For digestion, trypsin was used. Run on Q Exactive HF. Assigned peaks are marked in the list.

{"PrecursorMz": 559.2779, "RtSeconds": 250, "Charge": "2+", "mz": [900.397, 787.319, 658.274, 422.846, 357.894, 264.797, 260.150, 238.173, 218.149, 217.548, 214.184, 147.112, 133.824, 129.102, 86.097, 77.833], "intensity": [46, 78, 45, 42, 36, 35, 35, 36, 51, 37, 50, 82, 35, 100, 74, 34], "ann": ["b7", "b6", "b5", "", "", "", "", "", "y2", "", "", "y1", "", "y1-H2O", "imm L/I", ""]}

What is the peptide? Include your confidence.
REEENELAK [very high]

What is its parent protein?
DUF6987 domain-containing protein (ASPBRDRAFT_130294, A0A1L9UDQ2), residues 821 to 829.

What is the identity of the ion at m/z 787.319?
m/z 787.319 represents b6, namely the first 6 residues (REEENE), charge 1+.

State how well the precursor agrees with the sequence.
Taking 559.2778 as the calculated m/z, the error equals +0.1 ppm.

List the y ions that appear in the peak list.
y1 and y2.